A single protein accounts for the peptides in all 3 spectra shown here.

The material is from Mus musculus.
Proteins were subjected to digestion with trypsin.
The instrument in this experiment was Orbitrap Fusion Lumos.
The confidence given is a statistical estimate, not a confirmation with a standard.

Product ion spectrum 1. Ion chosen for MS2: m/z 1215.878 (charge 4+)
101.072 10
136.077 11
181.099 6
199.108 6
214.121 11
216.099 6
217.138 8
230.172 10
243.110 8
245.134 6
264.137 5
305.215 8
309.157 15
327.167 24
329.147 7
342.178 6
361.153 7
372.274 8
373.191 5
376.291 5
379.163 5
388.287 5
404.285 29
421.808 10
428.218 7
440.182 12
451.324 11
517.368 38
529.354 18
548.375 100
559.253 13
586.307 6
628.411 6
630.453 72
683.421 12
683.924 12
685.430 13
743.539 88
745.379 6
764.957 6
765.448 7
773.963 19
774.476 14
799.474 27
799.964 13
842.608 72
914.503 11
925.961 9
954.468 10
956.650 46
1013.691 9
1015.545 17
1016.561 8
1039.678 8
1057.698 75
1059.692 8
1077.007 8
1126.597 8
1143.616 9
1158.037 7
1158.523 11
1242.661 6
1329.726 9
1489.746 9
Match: (tmtpro)-VIILVNTPTQYSIMIQNVDVYDEGPYTC(cam)SVQTDNHPK(tmtpro) 0.99
Fragment ions: imm. Q 101.072 | imm. Y 136.077 | TP-H2O internal 181.099 | TP internal 199.108 | VN internal 214.121 | NT internal 216.099 | IM-CO internal 217.138 | QN internal 243.110 | IM internal 245.134 | cleaved tag 305.215 | PTQ-H2O internal 309.157 | PTQ internal 327.167 | NVD internal 329.147 | QNV internal 342.178 | QYS-H2O internal 361.153 | MIQ internal 373.191 | a1 376.291 | QYS internal 379.163 | b1 404.285 | TPTQ internal 428.218 | y1 451.324 | b2 517.368 | y2 548.375 | b3 630.453 | y3 685.430 | b4 743.539 | y10^2+ 745.379 | y4 799.474 | b5 842.608 | y5 914.503 | y13^2+ 925.961 | y14^2+ 954.468 | b6 956.650 | y6 1015.545 | b7-H2O 1039.678 | b7 1057.698 | y7-NH3 1126.597 | y7 1143.616 | y17^2+ 1158.037 | y9 1329.726 | y10 1489.746

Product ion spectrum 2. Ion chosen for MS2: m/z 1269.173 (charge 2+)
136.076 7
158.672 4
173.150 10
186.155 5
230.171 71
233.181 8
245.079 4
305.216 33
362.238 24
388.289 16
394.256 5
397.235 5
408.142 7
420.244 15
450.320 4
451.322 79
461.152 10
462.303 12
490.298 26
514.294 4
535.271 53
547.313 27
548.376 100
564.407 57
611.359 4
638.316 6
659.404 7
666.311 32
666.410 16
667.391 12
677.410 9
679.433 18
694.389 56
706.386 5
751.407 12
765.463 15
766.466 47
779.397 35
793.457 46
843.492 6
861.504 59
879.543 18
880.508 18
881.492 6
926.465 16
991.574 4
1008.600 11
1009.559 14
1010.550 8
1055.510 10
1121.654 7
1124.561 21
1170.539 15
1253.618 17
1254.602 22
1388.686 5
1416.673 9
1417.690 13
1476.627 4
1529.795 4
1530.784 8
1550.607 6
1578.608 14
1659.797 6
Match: (tmtpro)-GQGFVSEDEYLEISDIK(tmtpro) 0.99
Fragment ions: imm. Y 136.076 | cleaved tag 305.216 | b1 362.238 | DEY internal 408.142 | y1 451.322 | SEDE internal 461.152 | a2 462.303 | b2 490.298 | b3 547.313 | y2 564.407 | y3 679.433 | b4 694.389 | a5 765.463 | y4 766.466 | b5 793.457 | y5 879.543 | y6-NH3 991.574 | y6 1008.600 | b8 1124.561 | b9 1253.618 | b10 1416.673

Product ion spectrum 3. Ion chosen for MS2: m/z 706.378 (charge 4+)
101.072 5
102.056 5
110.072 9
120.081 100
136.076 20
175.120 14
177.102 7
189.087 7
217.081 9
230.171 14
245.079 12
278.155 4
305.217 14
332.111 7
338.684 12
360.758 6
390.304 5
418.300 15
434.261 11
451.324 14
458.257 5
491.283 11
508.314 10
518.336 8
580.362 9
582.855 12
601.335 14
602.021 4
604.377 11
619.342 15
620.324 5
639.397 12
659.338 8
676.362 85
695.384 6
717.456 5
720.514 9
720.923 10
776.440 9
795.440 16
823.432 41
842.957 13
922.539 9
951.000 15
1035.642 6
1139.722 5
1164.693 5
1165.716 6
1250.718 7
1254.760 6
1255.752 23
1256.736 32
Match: (tmtpro)-EGQGFVSEDEYLEISDIK(tmtpro)R 0.99
Fragment ions: imm. Q 101.072 | imm. E 102.056 | imm. F 120.081 | imm. Y 136.076 | y1 175.120 | ED internal 245.079 | cleaved tag 305.217 | SED internal 332.111 | y3^2+ 360.758 | b1 434.261 | b2 491.283 | y6^2+ 518.336 | y7^2+ 582.855 | b3-H2O 601.335 | b3 619.342 | y8^2+ 639.397 | b4-NH3 659.338 | b4 676.362 | y3 720.514 | y9^2+ 720.923 | y10-H2O^2+ 776.440 | a5 795.440 | b5 823.432 | y11^2+ 842.957 | y13^2+ 951.000 | y6 1035.642 | y7 1164.693

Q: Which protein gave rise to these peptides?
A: Opioid binding protein/cell adhesion molecule-like (Opcml, G5E8G3).

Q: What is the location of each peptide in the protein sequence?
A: VIILVNTPTQYSIMIQNVDVYDEGPYTCSVQTDNHPK (88-124), EGQGFVSEDEYLEISDIKR (176-194), GQGFVSEDEYLEISDIK (177-193).

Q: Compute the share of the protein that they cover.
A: Sequence coverage is 16% (56 of 345 residues).